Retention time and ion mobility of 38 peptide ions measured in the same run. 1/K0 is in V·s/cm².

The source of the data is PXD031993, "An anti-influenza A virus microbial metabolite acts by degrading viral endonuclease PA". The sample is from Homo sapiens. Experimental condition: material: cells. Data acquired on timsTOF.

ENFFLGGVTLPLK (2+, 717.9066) RT 80.6 min; 1/K0 = 0.996
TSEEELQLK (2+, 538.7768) RT 21.5 min; 1/K0 = 0.882
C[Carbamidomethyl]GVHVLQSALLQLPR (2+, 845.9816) RT 61.0 min; 1/K0 = 1.145
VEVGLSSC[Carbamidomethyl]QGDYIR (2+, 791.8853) RT 38.3 min; 1/K0 = 1.057
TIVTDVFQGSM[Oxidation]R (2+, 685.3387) RT 46.7 min; 1/K0 = 0.969
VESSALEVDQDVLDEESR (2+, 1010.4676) RT 48.9 min; 1/K0 = 1.178
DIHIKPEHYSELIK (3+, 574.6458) RT 31.3 min; 1/K0 = 0.910
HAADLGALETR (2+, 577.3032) RT 19.6 min; 1/K0 = 0.912
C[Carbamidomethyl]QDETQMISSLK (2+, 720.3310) RT 34.7 min; 1/K0 = 1.022
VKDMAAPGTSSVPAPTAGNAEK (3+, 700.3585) RT 22.0 min; 1/K0 = 0.895
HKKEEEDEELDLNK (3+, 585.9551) RT 9.1 min; 1/K0 = 0.854
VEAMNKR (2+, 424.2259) RT 6.5 min; 1/K0 = 0.807
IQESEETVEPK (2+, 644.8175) RT 12.0 min; 1/K0 = 0.958
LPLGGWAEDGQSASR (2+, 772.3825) RT 43.8 min; 1/K0 = 1.047
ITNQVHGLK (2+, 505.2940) RT 8.9 min; 1/K0 = 0.872
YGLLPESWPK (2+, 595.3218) RT 61.3 min; 1/K0 = 0.917
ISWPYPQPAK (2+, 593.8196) RT 44.9 min; 1/K0 = 0.923
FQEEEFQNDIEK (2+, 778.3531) RT 34.9 min; 1/K0 = 1.041
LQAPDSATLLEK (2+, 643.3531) RT 39.0 min; 1/K0 = 0.975
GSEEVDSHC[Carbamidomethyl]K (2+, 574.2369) RT 6.5 min; 1/K0 = 0.885
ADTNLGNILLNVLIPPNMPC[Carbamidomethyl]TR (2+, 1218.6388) RT 89.7 min; 1/K0 = 1.326
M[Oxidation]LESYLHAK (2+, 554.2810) RT 19.2 min; 1/K0 = 0.919
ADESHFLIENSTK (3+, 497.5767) RT 27.1 min; 1/K0 = 0.770
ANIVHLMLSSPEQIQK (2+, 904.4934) RT 53.1 min; 1/K0 = 1.147
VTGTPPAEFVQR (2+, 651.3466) RT 29.8 min; 1/K0 = 0.957
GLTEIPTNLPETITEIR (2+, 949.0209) RT 74.4 min; 1/K0 = 1.168
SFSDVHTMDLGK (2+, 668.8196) RT 30.0 min; 1/K0 = 0.965
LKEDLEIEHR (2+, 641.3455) RT 15.5 min; 1/K0 = 0.965
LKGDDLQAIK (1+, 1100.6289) RT 17.7 min; 1/K0 = 1.249
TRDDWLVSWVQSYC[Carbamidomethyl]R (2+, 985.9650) RT 74.7 min; 1/K0 = 1.159
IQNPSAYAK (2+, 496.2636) RT 13.4 min; 1/K0 = 0.849
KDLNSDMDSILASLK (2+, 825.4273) RT 67.8 min; 1/K0 = 1.102
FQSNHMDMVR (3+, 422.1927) RT 16.2 min; 1/K0 = 0.790
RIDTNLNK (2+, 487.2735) RT 8.2 min; 1/K0 = 0.842
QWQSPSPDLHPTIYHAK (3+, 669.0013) RT 33.3 min; 1/K0 = 0.900
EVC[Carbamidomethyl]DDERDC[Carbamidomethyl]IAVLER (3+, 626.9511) RT 35.9 min; 1/K0 = 0.860
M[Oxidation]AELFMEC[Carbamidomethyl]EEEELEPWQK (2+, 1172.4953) RT 68.6 min; 1/K0 = 1.256
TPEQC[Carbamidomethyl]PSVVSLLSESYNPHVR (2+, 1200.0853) RT 61.4 min; 1/K0 = 1.282